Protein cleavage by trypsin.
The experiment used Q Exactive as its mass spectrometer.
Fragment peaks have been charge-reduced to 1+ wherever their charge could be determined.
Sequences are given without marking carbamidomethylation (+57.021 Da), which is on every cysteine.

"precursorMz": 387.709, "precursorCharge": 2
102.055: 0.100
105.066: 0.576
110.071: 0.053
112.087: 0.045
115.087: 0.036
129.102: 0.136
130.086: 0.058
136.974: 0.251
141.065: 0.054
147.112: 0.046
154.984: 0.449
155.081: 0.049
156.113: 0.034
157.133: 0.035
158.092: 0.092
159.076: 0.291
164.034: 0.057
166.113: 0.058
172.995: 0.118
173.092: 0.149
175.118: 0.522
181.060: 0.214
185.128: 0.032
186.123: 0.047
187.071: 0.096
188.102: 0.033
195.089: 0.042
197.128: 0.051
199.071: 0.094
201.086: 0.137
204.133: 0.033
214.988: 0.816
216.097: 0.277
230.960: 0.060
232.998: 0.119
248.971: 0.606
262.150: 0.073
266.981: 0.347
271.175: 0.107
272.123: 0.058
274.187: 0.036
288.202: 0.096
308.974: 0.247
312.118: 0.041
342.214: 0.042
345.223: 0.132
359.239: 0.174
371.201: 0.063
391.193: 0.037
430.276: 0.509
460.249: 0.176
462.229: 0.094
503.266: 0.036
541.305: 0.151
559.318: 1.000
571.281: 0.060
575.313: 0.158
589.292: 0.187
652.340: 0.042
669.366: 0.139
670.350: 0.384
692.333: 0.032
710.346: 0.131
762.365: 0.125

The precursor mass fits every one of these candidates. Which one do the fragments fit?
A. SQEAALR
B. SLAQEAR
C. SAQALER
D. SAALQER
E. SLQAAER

Choose A, SQEAALR.

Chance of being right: 0.98
Peaks accounted for: 559.318 y5 | 175.118 y1 | 430.276 y4 | 670.350 y6-NH3 | 216.097 b2 | 359.239 y3 | 541.305 y5-H2O | 669.366 y6-H2O | 271.175 y2-NH3 | 102.055 imm(E) | 288.202 y2 | 199.071 b2-NH3 | 158.092 y1-NH3 | 272.123 internal-EAA | 112.087 imm(R-NH3) | 342.214 y3-NH3 | 188.102 a2